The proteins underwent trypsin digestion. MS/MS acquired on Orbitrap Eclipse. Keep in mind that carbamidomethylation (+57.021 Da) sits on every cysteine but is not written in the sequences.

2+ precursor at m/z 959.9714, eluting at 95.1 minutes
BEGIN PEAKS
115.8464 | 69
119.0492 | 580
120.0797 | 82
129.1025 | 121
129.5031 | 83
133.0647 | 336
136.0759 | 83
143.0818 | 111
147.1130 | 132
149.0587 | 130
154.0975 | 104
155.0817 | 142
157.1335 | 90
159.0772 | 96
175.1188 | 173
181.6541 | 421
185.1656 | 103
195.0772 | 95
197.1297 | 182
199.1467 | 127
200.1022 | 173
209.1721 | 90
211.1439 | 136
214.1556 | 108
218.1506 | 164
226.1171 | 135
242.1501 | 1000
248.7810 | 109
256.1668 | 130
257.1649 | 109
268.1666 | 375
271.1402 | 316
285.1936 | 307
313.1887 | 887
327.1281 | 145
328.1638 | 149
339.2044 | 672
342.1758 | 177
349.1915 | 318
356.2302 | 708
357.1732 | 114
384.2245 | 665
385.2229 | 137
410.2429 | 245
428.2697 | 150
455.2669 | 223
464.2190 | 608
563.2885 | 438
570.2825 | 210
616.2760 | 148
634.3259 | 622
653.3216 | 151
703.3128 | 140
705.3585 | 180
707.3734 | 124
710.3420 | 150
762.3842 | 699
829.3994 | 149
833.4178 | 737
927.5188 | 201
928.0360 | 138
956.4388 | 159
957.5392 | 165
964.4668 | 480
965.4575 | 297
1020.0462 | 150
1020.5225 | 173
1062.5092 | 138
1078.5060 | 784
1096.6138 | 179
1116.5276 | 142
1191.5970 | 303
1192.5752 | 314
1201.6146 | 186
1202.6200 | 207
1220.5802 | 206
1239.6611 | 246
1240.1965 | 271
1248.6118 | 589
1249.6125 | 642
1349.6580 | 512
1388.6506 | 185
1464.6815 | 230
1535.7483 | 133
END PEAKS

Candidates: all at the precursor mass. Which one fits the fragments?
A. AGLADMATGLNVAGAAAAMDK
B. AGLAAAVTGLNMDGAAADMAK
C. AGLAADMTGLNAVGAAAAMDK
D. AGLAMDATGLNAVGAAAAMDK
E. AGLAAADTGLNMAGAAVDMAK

The answer is E. Matched fragment ions of the b and y series: 4 for A, 10 for B, 7 for C, 5 for D and 20 for E.

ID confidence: almost certain
Fragment ions: 147.1130 [y1] | 218.1506 [y2] | 349.1915 [y3] | 464.2190 [y4] | 563.2885 [y5] | 634.3259 [y6] | 705.3585 [y7] | 762.3842 [y8] | 833.4178 [y9] | 964.4668 [y10] | 1078.5060 [y11] | 1191.5970 [y12] | 1248.6118 [y13] | 1349.6580 [y14] | 1464.6815 [y15] | 242.1501 [b3] | 313.1887 [b4] | 384.2245 [b5] | 455.2669 [b6] | 570.2825 [b7] | 129.1025 [y1-H2O] | 653.3216 [b8-H2O] | 710.3420 [b9-H2O] | 214.1556 [a3] | 285.1936 [a4] | 356.2302 [a5] | 143.0818 [internal-AA] | 159.0772 [internal-TG] | 200.1022 [internal-AGA] | 256.1668 [internal-LAA] | 271.1402 [internal-AGAA] | 1249.6125 [y13 13C]